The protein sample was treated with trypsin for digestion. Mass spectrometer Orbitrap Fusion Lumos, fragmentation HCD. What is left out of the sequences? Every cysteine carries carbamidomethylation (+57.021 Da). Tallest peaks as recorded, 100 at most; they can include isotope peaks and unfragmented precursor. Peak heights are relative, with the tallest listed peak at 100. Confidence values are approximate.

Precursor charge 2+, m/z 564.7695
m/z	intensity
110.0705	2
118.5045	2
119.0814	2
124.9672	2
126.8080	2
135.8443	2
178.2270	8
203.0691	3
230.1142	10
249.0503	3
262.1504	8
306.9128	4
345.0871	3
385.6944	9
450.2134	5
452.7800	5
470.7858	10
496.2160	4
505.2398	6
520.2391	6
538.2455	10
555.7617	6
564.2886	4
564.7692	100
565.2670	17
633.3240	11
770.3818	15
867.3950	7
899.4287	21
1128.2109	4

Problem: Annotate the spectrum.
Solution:
- 262.1504: y2 +SR
- 520.2391: y4 +EE
- 633.3240: y5 +I
- 770.3818: y6 +H
- 385.6944: y6++
- 899.4287: y7 +E
- 450.2134: y7++
- 230.1142: b2 +TQ
- 496.2160: b4 +EH
- 867.3950: b7 +IEE
- 505.2398: y8-H2O++
- 555.7617: precursor-H2O++
- 564.7692: precursor++
- 110.0705: H immonium
- 565.2670: precursor++ M+1

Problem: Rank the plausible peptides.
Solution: TQEHIEESR (very strong, 99%)

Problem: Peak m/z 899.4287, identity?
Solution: The annotation at m/z 899.4287 is y7, which stands for the last 7 residues (EHIEESR), charge 1+.

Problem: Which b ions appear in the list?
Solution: b2, b4 and b7.

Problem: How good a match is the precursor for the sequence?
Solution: That is an error of +3.3 ppm, since the calculated m/z is 564.7676.

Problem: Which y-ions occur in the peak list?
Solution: y2, y4, y5, y6 and y7.